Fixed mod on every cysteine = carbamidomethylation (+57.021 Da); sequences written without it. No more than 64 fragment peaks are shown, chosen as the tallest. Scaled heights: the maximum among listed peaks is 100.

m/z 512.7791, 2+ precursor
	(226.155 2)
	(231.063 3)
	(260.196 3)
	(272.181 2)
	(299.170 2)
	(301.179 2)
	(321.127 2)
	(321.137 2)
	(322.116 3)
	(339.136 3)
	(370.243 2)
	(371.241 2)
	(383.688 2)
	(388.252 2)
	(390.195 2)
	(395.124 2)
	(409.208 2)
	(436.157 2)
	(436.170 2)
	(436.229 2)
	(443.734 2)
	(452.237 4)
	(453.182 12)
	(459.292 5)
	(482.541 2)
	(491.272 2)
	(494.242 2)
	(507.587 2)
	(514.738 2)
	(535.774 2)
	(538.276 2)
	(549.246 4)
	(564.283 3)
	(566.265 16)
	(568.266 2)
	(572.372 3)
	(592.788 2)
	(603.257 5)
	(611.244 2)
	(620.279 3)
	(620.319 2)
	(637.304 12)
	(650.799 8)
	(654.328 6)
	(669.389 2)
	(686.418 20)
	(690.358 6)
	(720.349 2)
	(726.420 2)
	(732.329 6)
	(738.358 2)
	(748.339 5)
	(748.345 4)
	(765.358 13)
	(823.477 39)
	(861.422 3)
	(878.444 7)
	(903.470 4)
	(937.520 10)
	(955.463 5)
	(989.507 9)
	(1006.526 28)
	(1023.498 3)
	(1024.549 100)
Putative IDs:
1. SNHNLAQIK | confident
Modifications: none; Elemental formula: C43H73N15O14; Theoretical neutral mass: 1023.5461 Da; Intensity explained: 66%; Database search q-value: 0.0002; Measured neutral mass: 1023.544 Da
Interpreted peaks:
	(226.155 2) "unassigned"
	(231.063 3) "unassigned"
	(260.196 3) "y2"
	(272.181 2) "unassigned"
	(299.170 2) "NLA internal"
	(301.179 2) "unassigned"
	(321.127 2) "b3-H2O"
	(321.137 2) "unassigned"
	(322.116 3) "b3-NH3"
	(339.136 3) "b3"
	(370.243 2) "y3-H2O"
	(371.241 2) "unassigned"
	(383.688 2) "unassigned"
	(388.252 2) "y3"
	(390.195 2) "unassigned"
	(395.124 2) "unassigned"
	(409.208 2) "unassigned"
	(436.157 2) "b4-NH3"
	(436.170 2) "unassigned"
	(436.229 2) "HNLA internal"
	(443.734 2) "unassigned"
	(452.237 4) "unassigned"
	(453.182 12) "b4"
	(459.292 5) "y4"
	(482.541 2) "unassigned"
	(491.272 2) "unassigned"
	(494.242 2) "unassigned"
	(507.587 2) "unassigned"
	(514.738 2) "unassigned"
	(535.774 2) "unassigned"
	(538.276 2) "unassigned"
	(549.246 4) "b5-NH3"
	(564.283 3) "unassigned"
	(566.265 16) "b5"
	(568.266 2) "unassigned"
	(572.372 3) "y5"
	(592.788 2) "unassigned"
	(603.257 5) "unassigned"
	(611.244 2) "unassigned"
	(620.279 3) "b6-NH3"
	(620.319 2) "unassigned"
	(637.304 12) "b6"
	(650.799 8) "unassigned"
	(654.328 6) "unassigned"
	(669.389 2) "y6-NH3"
	(686.418 20) "y6"
	(690.358 6) "unassigned"
	(720.349 2) "unassigned"
	(726.420 2) "unassigned"
	(732.329 6) "unassigned"
	(738.358 2) "unassigned"
	(748.339 5) "b7-NH3"
	(748.345 4) "unassigned"
	(765.358 13) "b7"
	(823.477 39) "y7"
	(861.422 3) "b8-NH3"
	(878.444 7) "b8"
	(903.470 4) "unassigned"
	(937.520 10) "y8"
	(955.463 5) "unassigned"
	(989.507 9) "unassigned"
	(1006.526 28) "unassigned"
	(1023.498 3) "unassigned"
	(1024.549 100) "precursor"

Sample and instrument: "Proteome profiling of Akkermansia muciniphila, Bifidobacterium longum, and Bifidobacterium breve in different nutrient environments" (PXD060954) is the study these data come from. The sample was prepared from Akkermansia muciniphila ATCC BAA-835. Conditions of this sample: strain: ATCC BAA-835; treatment: monoculture; medium: BHI base medium; material: cell pellet; time: 24 h. Digest: trypsin. The data come from timsTOF Pro.